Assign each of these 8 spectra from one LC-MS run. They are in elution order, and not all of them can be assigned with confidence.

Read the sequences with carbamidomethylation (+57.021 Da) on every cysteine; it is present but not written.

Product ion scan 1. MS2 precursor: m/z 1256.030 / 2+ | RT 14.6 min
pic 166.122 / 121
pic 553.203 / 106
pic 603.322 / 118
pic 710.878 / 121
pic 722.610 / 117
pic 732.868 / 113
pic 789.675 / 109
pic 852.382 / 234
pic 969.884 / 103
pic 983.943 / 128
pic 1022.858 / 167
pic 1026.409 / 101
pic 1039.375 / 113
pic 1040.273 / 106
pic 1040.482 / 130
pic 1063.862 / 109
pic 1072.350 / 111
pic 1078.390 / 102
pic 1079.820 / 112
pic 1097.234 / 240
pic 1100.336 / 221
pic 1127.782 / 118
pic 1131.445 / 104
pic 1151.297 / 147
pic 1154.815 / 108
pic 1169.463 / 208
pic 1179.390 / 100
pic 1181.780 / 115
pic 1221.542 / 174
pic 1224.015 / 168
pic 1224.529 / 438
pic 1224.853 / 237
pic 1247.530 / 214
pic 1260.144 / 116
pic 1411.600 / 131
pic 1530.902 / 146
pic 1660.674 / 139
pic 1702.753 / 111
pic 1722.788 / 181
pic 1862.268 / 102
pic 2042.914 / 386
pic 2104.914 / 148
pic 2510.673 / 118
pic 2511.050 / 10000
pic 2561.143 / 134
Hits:
1. HLAGSDVGDGGSDLESM[Oxidation]AFDEETR (prob. 45%)
Annotated peaks:
pic 166.122 / 121 <unknown>
pic 553.203 / 106 <unknown>
pic 603.322 / 118 <unknown>
pic 710.878 / 121 <unknown>
pic 722.610 / 117 <unknown>
pic 732.868 / 113 <unknown>
pic 789.675 / 109 <unknown>
pic 852.382 / 234 <b9>
pic 969.884 / 103 <unknown>
pic 983.943 / 128 <unknown>
pic 1022.858 / 167 <unknown>
pic 1026.409 / 101 <unknown>
pic 1039.375 / 113 <unknown>
pic 1040.273 / 106 <unknown>
pic 1040.482 / 130 <unknown>
pic 1063.862 / 109 <unknown>
pic 1072.350 / 111 <unknown>
pic 1078.390 / 102 <unknown>
pic 1079.820 / 112 <unknown>
pic 1097.234 / 240 <unknown>
pic 1100.336 / 221 <unknown>
pic 1127.782 / 118 <unknown>
pic 1131.445 / 104 <unknown>
pic 1151.297 / 147 <unknown>
pic 1154.815 / 108 <unknown>
pic 1169.463 / 208 <unknown>
pic 1179.390 / 100 <unknown>
pic 1181.780 / 115 <unknown>
pic 1221.542 / 174 <unknown>
pic 1224.015 / 168 <unknown>
pic 1224.529 / 438 <unknown>
pic 1224.853 / 237 <unknown>
pic 1247.530 / 214 <precursor-NH3^2+>
pic 1260.144 / 116 <unknown>
pic 1411.600 / 131 <unknown>
pic 1530.902 / 146 <unknown>
pic 1660.674 / 139 <unknown>
pic 1702.753 / 111 <unknown>
pic 1722.788 / 181 <unknown>
pic 1862.268 / 102 <unknown>
pic 2042.914 / 386 <unknown>
pic 2104.914 / 148 <unknown>
pic 2510.673 / 118 <unknown>
pic 2511.050 / 10000 <precursor>
pic 2561.143 / 134 <unknown>

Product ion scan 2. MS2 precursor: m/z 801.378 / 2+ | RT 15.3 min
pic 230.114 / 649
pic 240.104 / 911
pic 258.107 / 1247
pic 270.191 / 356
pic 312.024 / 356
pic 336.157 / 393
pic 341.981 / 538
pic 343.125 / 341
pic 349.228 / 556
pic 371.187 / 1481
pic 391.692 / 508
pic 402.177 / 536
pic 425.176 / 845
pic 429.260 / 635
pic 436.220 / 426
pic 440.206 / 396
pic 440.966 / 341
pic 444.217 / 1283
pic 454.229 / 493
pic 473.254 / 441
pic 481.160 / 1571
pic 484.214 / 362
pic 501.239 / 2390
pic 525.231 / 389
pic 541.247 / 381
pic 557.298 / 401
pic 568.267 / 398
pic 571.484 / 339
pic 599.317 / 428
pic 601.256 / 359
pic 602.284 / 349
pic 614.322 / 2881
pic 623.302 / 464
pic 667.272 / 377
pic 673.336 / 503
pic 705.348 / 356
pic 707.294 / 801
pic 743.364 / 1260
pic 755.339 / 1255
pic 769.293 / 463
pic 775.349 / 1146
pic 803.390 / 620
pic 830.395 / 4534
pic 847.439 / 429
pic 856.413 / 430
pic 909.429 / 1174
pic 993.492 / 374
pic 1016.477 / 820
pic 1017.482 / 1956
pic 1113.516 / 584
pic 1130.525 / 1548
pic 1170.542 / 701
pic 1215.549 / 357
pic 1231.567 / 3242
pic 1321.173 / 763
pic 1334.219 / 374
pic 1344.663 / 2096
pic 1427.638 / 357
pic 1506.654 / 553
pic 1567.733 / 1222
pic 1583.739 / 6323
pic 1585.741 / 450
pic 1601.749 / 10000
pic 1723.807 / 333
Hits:
1. QEITNWSELGGPDR (prob. 99%)
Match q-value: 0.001
Stretches of unproven order: Q1-E2, P12-D13
Annotated peaks:
pic 230.114 / 649 <a2>
pic 240.104 / 911 <unknown>
pic 258.107 / 1247 <b2>
pic 270.191 / 356 <unknown>
pic 312.024 / 356 <unknown>
pic 336.157 / 393 <unknown>
pic 341.981 / 538 <unknown>
pic 343.125 / 341 <unknown>
pic 349.228 / 556 <unknown>
pic 371.187 / 1481 <b3>
pic 391.692 / 508 <unknown>
pic 402.177 / 536 <internal TNW>
pic 425.176 / 845 <unknown>
pic 429.260 / 635 <unknown>
pic 436.220 / 426 <unknown>
pic 440.206 / 396 <unknown>
pic 440.966 / 341 <unknown>
pic 444.217 / 1283 <y4>
pic 454.229 / 493 <b4-H2O>
pic 473.254 / 441 <unknown>
pic 481.160 / 1571 <unknown>
pic 484.214 / 362 <y5-NH3>
pic 501.239 / 2390 <y5>
pic 525.231 / 389 <unknown>
pic 541.247 / 381 <unknown>
pic 557.298 / 401 <unknown>
pic 568.267 / 398 <b5-H2O>
pic 571.484 / 339 <unknown>
pic 599.317 / 428 <unknown>
pic 601.256 / 359 <unknown>
pic 602.284 / 349 <unknown>
pic 614.322 / 2881 <y6>
pic 623.302 / 464 <unknown>
pic 667.272 / 377 <unknown>
pic 673.336 / 503 <unknown>
pic 705.348 / 356 <unknown>
pic 707.294 / 801 <unknown>
pic 743.364 / 1260 <y7>
pic 755.339 / 1255 <b6-NH3>
pic 769.293 / 463 <unknown>
pic 775.349 / 1146 <unknown>
pic 803.390 / 620 <unknown>
pic 830.395 / 4534 <y8>
pic 847.439 / 429 <unknown>
pic 856.413 / 430 <unknown>
pic 909.429 / 1174 <unknown>
pic 993.492 / 374 <unknown>
pic 1016.477 / 820 <y9>
pic 1017.482 / 1956 <unknown>
pic 1113.516 / 584 <unknown>
pic 1130.525 / 1548 <y10>
pic 1170.542 / 701 <unknown>
pic 1215.549 / 357 <b11>
pic 1231.567 / 3242 <y11>
pic 1321.173 / 763 <unknown>
pic 1334.219 / 374 <unknown>
pic 1344.663 / 2096 <unknown>
pic 1427.638 / 357 <b13>
pic 1506.654 / 553 <unknown>
pic 1567.733 / 1222 <unknown>
pic 1583.739 / 6323 <unknown>
pic 1585.741 / 450 <unknown>
pic 1601.749 / 10000 <precursor>
pic 1723.807 / 333 <unknown>

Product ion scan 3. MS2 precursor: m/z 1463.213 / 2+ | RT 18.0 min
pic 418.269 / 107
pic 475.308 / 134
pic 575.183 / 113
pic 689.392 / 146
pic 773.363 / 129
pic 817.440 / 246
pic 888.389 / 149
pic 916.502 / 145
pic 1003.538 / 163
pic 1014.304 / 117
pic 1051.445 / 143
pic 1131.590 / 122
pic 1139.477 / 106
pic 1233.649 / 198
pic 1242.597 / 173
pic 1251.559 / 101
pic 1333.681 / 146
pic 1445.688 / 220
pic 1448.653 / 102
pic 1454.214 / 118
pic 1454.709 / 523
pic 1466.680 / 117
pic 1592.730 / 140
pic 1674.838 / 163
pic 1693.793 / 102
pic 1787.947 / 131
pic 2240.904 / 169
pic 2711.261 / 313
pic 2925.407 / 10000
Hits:
1. TIVEDNTDYSLNVQTTGASVENVGSLAK (prob. 90%)
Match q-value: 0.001
Stretches of unproven order: T1-I2, V3-T7, N12-Q14, G17-A18, E21-G24, S25-K28
Annotated peaks:
pic 418.269 / 107 <y4>
pic 475.308 / 134 <unknown>
pic 575.183 / 113 <unknown>
pic 689.392 / 146 <unknown>
pic 773.363 / 129 <b7>
pic 817.440 / 246 <y8>
pic 888.389 / 149 <b8>
pic 916.502 / 145 <y9>
pic 1003.538 / 163 <y10>
pic 1014.304 / 117 <unknown>
pic 1051.445 / 143 <b9>
pic 1131.590 / 122 <y12>
pic 1139.477 / 106 <unknown>
pic 1233.649 / 198 <unknown>
pic 1242.597 / 173 <unknown>
pic 1251.559 / 101 <b11>
pic 1333.681 / 146 <y14>
pic 1445.688 / 220 <unknown>
pic 1448.653 / 102 <unknown>
pic 1454.214 / 118 <precursor-H2O^2+>
pic 1454.709 / 523 <precursor-NH3^2+>
pic 1466.680 / 117 <unknown>
pic 1592.730 / 140 <b14>
pic 1674.838 / 163 <y17>
pic 1693.793 / 102 <b15>
pic 1787.947 / 131 <y18>
pic 2240.904 / 169 <unknown>
pic 2711.261 / 313 <y26>
pic 2925.407 / 10000 <precursor>

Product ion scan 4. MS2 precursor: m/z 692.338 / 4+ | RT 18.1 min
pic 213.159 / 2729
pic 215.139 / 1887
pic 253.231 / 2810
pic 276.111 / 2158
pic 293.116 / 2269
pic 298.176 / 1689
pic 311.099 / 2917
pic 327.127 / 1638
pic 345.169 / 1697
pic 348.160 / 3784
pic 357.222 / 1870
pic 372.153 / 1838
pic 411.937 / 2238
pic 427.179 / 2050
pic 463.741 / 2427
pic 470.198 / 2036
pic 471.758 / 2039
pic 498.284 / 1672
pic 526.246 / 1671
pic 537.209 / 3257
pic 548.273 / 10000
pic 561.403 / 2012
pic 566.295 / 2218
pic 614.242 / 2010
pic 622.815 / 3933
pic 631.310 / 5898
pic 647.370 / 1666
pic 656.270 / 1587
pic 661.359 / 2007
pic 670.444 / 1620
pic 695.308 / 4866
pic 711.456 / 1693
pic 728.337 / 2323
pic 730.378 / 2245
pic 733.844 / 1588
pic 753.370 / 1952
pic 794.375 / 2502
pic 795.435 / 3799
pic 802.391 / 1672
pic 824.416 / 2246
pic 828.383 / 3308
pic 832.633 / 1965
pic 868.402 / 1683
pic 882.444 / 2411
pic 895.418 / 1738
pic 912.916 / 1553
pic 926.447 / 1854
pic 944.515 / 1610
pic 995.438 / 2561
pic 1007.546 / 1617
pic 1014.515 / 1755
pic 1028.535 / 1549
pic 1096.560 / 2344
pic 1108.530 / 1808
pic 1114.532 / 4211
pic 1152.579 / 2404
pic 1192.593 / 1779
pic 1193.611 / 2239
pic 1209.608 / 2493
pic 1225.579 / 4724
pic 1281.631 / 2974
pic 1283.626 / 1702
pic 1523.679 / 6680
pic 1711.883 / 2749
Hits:
1. LVDGLTTIEATEGGEAGGSLTVM[Oxidation]GTTNR (prob. 90%)
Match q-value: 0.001
Stretches of unproven order: L1-V2, D3-L5, T6-E9, A10-E12, G14-A16, G18-L20, G24-R28
Annotated peaks:
pic 213.159 / 2729 <b2>
pic 215.139 / 1887 <unknown>
pic 253.231 / 2810 <unknown>
pic 276.111 / 2158 <unknown>
pic 293.116 / 2269 <unknown>
pic 298.176 / 1689 <unknown>
pic 311.099 / 2917 <unknown>
pic 327.127 / 1638 <unknown>
pic 345.169 / 1697 <unknown>
pic 348.160 / 3784 <y6^2+>
pic 357.222 / 1870 <unknown>
pic 372.153 / 1838 <unknown>
pic 411.937 / 2238 <unknown>
pic 427.179 / 2050 <unknown>
pic 463.741 / 2427 <unknown>
pic 470.198 / 2036 <unknown>
pic 471.758 / 2039 <unknown>
pic 498.284 / 1672 <b5>
pic 526.246 / 1671 <unknown>
pic 537.209 / 3257 <unknown>
pic 548.273 / 10000 <y5>
pic 561.403 / 2012 <unknown>
pic 566.295 / 2218 <unknown>
pic 614.242 / 2010 <unknown>
pic 622.815 / 3933 <unknown>
pic 631.310 / 5898 <y6-CH4SO>
pic 647.370 / 1666 <unknown>
pic 656.270 / 1587 <unknown>
pic 661.359 / 2007 <unknown>
pic 670.444 / 1620 <unknown>
pic 695.308 / 4866 <y6>
pic 711.456 / 1693 <unknown>
pic 728.337 / 2323 <unknown>
pic 730.378 / 2245 <y7-CH4SO>
pic 733.844 / 1588 <y15^2+>
pic 753.370 / 1952 <unknown>
pic 794.375 / 2502 <y7>
pic 795.435 / 3799 <unknown>
pic 802.391 / 1672 <unknown>
pic 824.416 / 2246 <unknown>
pic 828.383 / 3308 <unknown>
pic 832.633 / 1965 <unknown>
pic 868.402 / 1683 <y18-H2O^2+>
pic 882.444 / 2411 <unknown>
pic 895.418 / 1738 <y8>
pic 912.916 / 1553 <y19^2+>
pic 926.447 / 1854 <unknown>
pic 944.515 / 1610 <y9-CH4SO>
pic 995.438 / 2561 <unknown>
pic 1007.546 / 1617 <unknown>
pic 1014.515 / 1755 <unknown>
pic 1028.535 / 1549 <unknown>
pic 1096.560 / 2344 <b11-H2O>
pic 1108.530 / 1808 <unknown>
pic 1114.532 / 4211 <unknown>
pic 1152.579 / 2404 <y11>
pic 1192.593 / 1779 <unknown>
pic 1193.611 / 2239 <unknown>
pic 1209.608 / 2493 <y12>
pic 1225.579 / 4724 <unknown>
pic 1281.631 / 2974 <unknown>
pic 1283.626 / 1702 <unknown>
pic 1523.679 / 6680 <y16>
pic 1711.883 / 2749 <unknown>

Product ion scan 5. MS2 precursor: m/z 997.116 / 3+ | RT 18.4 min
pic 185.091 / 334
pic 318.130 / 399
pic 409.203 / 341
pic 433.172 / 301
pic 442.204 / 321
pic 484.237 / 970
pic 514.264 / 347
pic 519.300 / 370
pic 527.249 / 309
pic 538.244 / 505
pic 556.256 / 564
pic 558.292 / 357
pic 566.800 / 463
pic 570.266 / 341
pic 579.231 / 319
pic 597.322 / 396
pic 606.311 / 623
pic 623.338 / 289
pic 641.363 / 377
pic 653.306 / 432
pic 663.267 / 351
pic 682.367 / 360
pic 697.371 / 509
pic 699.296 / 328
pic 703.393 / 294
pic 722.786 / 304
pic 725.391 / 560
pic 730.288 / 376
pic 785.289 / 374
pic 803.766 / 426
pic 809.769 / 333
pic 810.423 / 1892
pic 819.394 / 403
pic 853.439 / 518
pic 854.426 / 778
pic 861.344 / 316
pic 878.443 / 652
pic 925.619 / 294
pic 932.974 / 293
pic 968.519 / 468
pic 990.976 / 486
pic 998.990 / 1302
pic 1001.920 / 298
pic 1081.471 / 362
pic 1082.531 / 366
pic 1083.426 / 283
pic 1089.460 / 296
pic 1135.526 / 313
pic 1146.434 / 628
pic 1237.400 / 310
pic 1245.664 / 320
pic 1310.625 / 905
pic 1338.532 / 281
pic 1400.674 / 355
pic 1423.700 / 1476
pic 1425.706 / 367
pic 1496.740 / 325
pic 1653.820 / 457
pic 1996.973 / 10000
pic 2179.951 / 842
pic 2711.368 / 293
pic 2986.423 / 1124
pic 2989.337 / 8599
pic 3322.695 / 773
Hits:
1. GVGAFHLQPPQLFSDGQEGYNNHYQGE (prob. 60%)
Annotated peaks:
pic 185.091 / 334 <unknown>
pic 318.130 / 399 <unknown>
pic 409.203 / 341 <unknown>
pic 433.172 / 301 <unknown>
pic 442.204 / 321 <unknown>
pic 484.237 / 970 <unknown>
pic 514.264 / 347 <unknown>
pic 519.300 / 370 <unknown>
pic 527.249 / 309 <unknown>
pic 538.244 / 505 <unknown>
pic 556.256 / 564 <unknown>
pic 558.292 / 357 <b11-NH3^2+>
pic 566.800 / 463 <b11^2+>
pic 570.266 / 341 <unknown>
pic 579.231 / 319 <unknown>
pic 597.322 / 396 <unknown>
pic 606.311 / 623 <unknown>
pic 623.338 / 289 <b12^2+>
pic 641.363 / 377 <unknown>
pic 653.306 / 432 <unknown>
pic 663.267 / 351 <unknown>
pic 682.367 / 360 <b7>
pic 697.371 / 509 <unknown>
pic 699.296 / 328 <unknown>
pic 703.393 / 294 <unknown>
pic 722.786 / 304 <unknown>
pic 725.391 / 560 <unknown>
pic 730.288 / 376 <y6-NH3>
pic 785.289 / 374 <unknown>
pic 803.766 / 426 <unknown>
pic 809.769 / 333 <unknown>
pic 810.423 / 1892 <b8>
pic 819.394 / 403 <unknown>
pic 853.439 / 518 <unknown>
pic 854.426 / 778 <unknown>
pic 861.344 / 316 <y7>
pic 878.443 / 652 <unknown>
pic 925.619 / 294 <unknown>
pic 932.974 / 293 <unknown>
pic 968.519 / 468 <unknown>
pic 990.976 / 486 <unknown>
pic 998.990 / 1302 <unknown>
pic 1001.920 / 298 <unknown>
pic 1081.471 / 362 <y19-H2O^2+>
pic 1082.531 / 366 <unknown>
pic 1083.426 / 283 <unknown>
pic 1089.460 / 296 <unknown>
pic 1135.526 / 313 <unknown>
pic 1146.434 / 628 <unknown>
pic 1237.400 / 310 <unknown>
pic 1245.664 / 320 <b12>
pic 1310.625 / 905 <unknown>
pic 1338.532 / 281 <y11>
pic 1400.674 / 355 <unknown>
pic 1423.700 / 1476 <unknown>
pic 1425.706 / 367 <unknown>
pic 1496.740 / 325 <unknown>
pic 1653.820 / 457 <unknown>
pic 1996.973 / 10000 <unknown>
pic 2179.951 / 842 <y19>
pic 2711.368 / 293 <unknown>
pic 2986.423 / 1124 <unknown>
pic 2989.337 / 8599 <precursor>
pic 3322.695 / 773 <unknown>

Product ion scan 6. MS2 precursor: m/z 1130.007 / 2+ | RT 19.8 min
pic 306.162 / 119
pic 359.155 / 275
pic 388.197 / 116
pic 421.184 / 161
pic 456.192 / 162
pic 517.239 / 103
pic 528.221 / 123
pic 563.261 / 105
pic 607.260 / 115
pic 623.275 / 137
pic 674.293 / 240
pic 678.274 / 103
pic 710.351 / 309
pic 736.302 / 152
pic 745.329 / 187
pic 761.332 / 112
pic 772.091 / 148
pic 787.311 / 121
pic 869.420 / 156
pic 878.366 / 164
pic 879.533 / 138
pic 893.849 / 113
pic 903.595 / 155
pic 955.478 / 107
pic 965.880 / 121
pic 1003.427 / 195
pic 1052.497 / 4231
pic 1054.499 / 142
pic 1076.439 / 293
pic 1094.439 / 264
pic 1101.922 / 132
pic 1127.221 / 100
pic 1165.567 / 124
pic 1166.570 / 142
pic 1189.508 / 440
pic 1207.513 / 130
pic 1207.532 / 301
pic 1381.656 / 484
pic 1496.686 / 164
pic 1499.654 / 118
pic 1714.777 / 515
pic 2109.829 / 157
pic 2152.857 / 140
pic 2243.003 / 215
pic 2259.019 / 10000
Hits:
1. EAASWFADDTIPSGTYSGIDR (prob. 90%)
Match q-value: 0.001
Stretches of unproven order: E1-S4, F6-A7, D9-T10, P12-T15, Y16-R21
Annotated peaks:
pic 306.162 / 119 <unknown>
pic 359.155 / 275 <b4>
pic 388.197 / 116 <unknown>
pic 421.184 / 161 <internal SWF>
pic 456.192 / 162 <unknown>
pic 517.239 / 103 <unknown>
pic 528.221 / 123 <unknown>
pic 563.261 / 105 <unknown>
pic 607.260 / 115 <unknown>
pic 623.275 / 137 <unknown>
pic 674.293 / 240 <b6-H2O>
pic 678.274 / 103 <unknown>
pic 710.351 / 309 <y6>
pic 736.302 / 152 <unknown>
pic 745.329 / 187 <b7-H2O>
pic 761.332 / 112 <unknown>
pic 772.091 / 148 <unknown>
pic 787.311 / 121 <unknown>
pic 869.420 / 156 <unknown>
pic 878.366 / 164 <b8>
pic 879.533 / 138 <unknown>
pic 893.849 / 113 <unknown>
pic 903.595 / 155 <unknown>
pic 955.478 / 107 <unknown>
pic 965.880 / 121 <unknown>
pic 1003.427 / 195 <unknown>
pic 1052.497 / 4231 <y10>
pic 1054.499 / 142 <unknown>
pic 1076.439 / 293 <b10-H2O>
pic 1094.439 / 264 <b10>
pic 1101.922 / 132 <unknown>
pic 1127.221 / 100 <unknown>
pic 1165.567 / 124 <unknown>
pic 1166.570 / 142 <unknown>
pic 1189.508 / 440 <b11-H2O>
pic 1207.513 / 130 <unknown>
pic 1207.532 / 301 <b11>
pic 1381.656 / 484 <y13>
pic 1496.686 / 164 <y14>
pic 1499.654 / 118 <unknown>
pic 1714.777 / 515 <y16>
pic 2109.829 / 157 <unknown>
pic 2152.857 / 140 <unknown>
pic 2243.003 / 215 <unknown>
pic 2259.019 / 10000 <precursor>

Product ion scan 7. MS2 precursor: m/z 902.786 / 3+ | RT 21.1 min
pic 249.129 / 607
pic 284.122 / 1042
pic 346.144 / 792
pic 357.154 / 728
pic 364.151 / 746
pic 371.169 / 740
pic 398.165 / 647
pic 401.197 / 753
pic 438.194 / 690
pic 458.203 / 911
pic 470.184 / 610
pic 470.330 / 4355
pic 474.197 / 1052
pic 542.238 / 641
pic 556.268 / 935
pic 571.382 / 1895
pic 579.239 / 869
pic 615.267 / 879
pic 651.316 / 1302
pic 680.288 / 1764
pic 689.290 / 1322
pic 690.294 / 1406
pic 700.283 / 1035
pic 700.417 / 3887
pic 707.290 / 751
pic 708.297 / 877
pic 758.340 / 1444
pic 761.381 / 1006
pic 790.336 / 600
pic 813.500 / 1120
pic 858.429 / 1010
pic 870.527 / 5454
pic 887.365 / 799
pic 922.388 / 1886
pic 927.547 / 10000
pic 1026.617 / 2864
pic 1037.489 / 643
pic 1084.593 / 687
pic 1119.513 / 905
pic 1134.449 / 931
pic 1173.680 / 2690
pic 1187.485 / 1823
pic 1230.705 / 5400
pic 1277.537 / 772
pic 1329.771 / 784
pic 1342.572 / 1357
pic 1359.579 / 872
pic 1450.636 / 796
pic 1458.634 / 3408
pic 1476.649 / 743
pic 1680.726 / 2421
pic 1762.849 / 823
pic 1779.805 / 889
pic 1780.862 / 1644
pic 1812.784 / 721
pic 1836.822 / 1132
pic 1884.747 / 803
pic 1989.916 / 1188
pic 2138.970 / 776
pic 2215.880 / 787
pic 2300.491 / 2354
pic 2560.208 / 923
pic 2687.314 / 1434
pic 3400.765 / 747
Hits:
1. EFSAGSGATNPDAATVGFVGGIETPLIK (prob. 99%)
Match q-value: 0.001
Stretches of unproven order: E1-S3, A4-S6, G7-A8, T9-N10, P11-D12, A13-T15, P25-I27
Annotated peaks:
pic 249.129 / 607 <unknown>
pic 284.122 / 1042 <internal PDA>
pic 346.144 / 792 <b3-H2O>
pic 357.154 / 728 <unknown>
pic 364.151 / 746 <b3>
pic 371.169 / 740 <unknown>
pic 398.165 / 647 <internal NPDA>
pic 401.197 / 753 <internal GIET>
pic 438.194 / 690 <unknown>
pic 458.203 / 911 <unknown>
pic 470.184 / 610 <unknown>
pic 470.330 / 4355 <y4>
pic 474.197 / 1052 <b5-H2O>
pic 542.238 / 641 <unknown>
pic 556.268 / 935 <unknown>
pic 571.382 / 1895 <y5>
pic 579.239 / 869 <b6>
pic 615.267 / 879 <unknown>
pic 651.316 / 1302 <unknown>
pic 680.288 / 1764 <unknown>
pic 689.290 / 1322 <b8-H2O>
pic 690.294 / 1406 <unknown>
pic 700.283 / 1035 <unknown>
pic 700.417 / 3887 <y6>
pic 707.290 / 751 <b8>
pic 708.297 / 877 <unknown>
pic 758.340 / 1444 <unknown>
pic 761.381 / 1006 <unknown>
pic 790.336 / 600 <b9-H2O>
pic 813.500 / 1120 <y7>
pic 858.429 / 1010 <unknown>
pic 870.527 / 5454 <y8>
pic 887.365 / 799 <unknown>
pic 922.388 / 1886 <b10>
pic 927.547 / 10000 <y9>
pic 1026.617 / 2864 <y10>
pic 1037.489 / 643 <unknown>
pic 1084.593 / 687 <unknown>
pic 1119.513 / 905 <unknown>
pic 1134.449 / 931 <b12>
pic 1173.680 / 2690 <y11>
pic 1187.485 / 1823 <b13-H2O>
pic 1230.705 / 5400 <y12>
pic 1277.537 / 772 <unknown>
pic 1329.771 / 784 <y13>
pic 1342.572 / 1357 <unknown>
pic 1359.579 / 872 <b15-H2O>
pic 1450.636 / 796 <unknown>
pic 1458.634 / 3408 <b16-H2O>
pic 1476.649 / 743 <b16>
pic 1680.726 / 2421 <b18>
pic 1762.849 / 823 <unknown>
pic 1779.805 / 889 <b19>
pic 1780.862 / 1644 <unknown>
pic 1812.784 / 721 <unknown>
pic 1836.822 / 1132 <b20>
pic 1884.747 / 803 <unknown>
pic 1989.916 / 1188 <b22-NH3>
pic 2138.970 / 776 <unknown>
pic 2215.880 / 787 <unknown>
pic 2300.491 / 2354 <unknown>
pic 2560.208 / 923 <b27>
pic 2687.314 / 1434 <unknown>
pic 3400.765 / 747 <unknown>

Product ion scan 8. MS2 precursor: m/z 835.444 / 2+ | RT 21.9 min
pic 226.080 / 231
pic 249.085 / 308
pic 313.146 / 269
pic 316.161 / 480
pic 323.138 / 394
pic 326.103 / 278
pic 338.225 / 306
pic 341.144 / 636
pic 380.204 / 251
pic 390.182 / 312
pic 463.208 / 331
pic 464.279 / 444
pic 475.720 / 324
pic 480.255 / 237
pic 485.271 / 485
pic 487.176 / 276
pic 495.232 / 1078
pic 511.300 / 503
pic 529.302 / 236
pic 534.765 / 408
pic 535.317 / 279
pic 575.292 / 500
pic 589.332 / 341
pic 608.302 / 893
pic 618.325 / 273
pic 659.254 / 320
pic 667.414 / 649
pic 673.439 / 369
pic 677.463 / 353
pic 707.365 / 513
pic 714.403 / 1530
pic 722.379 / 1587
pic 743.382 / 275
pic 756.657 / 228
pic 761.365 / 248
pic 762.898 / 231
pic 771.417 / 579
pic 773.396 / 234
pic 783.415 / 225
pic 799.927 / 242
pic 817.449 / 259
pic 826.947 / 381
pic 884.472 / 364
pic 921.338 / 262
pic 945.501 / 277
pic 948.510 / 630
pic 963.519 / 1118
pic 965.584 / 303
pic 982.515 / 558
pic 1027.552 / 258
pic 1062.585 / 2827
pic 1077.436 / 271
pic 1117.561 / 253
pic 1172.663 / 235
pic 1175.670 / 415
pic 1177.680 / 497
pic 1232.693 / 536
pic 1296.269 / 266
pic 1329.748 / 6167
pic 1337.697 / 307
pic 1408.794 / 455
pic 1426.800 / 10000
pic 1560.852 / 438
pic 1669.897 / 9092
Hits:
1. AGDPPGIVQLFEIGTR (prob. 99%)
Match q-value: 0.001
Stretches of unproven order: Q9-L10, F11-I13, G14-R16
Annotated peaks:
pic 226.080 / 231 <b3-H2O>
pic 249.085 / 308 <unknown>
pic 313.146 / 269 <unknown>
pic 316.161 / 480 <y3-NH3>
pic 323.138 / 394 <b4-H2O>
pic 326.103 / 278 <unknown>
pic 338.225 / 306 <unknown>
pic 341.144 / 636 <b4>
pic 380.204 / 251 <unknown>
pic 390.182 / 312 <unknown>
pic 463.208 / 331 <unknown>
pic 464.279 / 444 <unknown>
pic 475.720 / 324 <unknown>
pic 480.255 / 237 <unknown>
pic 485.271 / 485 <unknown>
pic 487.176 / 276 <unknown>
pic 495.232 / 1078 <unknown>
pic 511.300 / 503 <unknown>
pic 529.302 / 236 <unknown>
pic 534.765 / 408 <unknown>
pic 535.317 / 279 <unknown>
pic 575.292 / 500 <unknown>
pic 589.332 / 341 <unknown>
pic 608.302 / 893 <b7>
pic 618.325 / 273 <unknown>
pic 659.254 / 320 <unknown>
pic 667.414 / 649 <unknown>
pic 673.439 / 369 <unknown>
pic 677.463 / 353 <unknown>
pic 707.365 / 513 <b8>
pic 714.403 / 1530 <unknown>
pic 722.379 / 1587 <y6>
pic 743.382 / 275 <unknown>
pic 756.657 / 228 <unknown>
pic 761.365 / 248 <unknown>
pic 762.898 / 231 <y14-NH3^2+>
pic 771.417 / 579 <y14^2+>
pic 773.396 / 234 <unknown>
pic 783.415 / 225 <unknown>
pic 799.927 / 242 <y15^2+>
pic 817.449 / 259 <y7-H2O>
pic 826.947 / 381 <unknown>
pic 884.472 / 364 <unknown>
pic 921.338 / 262 <unknown>
pic 945.501 / 277 <y8-H2O>
pic 948.510 / 630 <b10>
pic 963.519 / 1118 <y8>
pic 965.584 / 303 <unknown>
pic 982.515 / 558 <unknown>
pic 1027.552 / 258 <unknown>
pic 1062.585 / 2827 <y9>
pic 1077.436 / 271 <unknown>
pic 1117.561 / 253 <unknown>
pic 1172.663 / 235 <unknown>
pic 1175.670 / 415 <y10>
pic 1177.680 / 497 <unknown>
pic 1232.693 / 536 <y11>
pic 1296.269 / 266 <unknown>
pic 1329.748 / 6167 <y12>
pic 1337.697 / 307 <b13>
pic 1408.794 / 455 <y13-H2O>
pic 1426.800 / 10000 <y13>
pic 1560.852 / 438 <unknown>
pic 1669.897 / 9092 <unknown>

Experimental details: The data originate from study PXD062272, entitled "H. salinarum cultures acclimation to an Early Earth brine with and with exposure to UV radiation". Source organism: Halobacterium salinarum NRC-1. Conditions of this sample: strain: NRC-1; material: cell envelope extract; extract: cell envelope proteins, tryptic digest. Enzymatic digestion was performed using trypsin. Measured on maXis.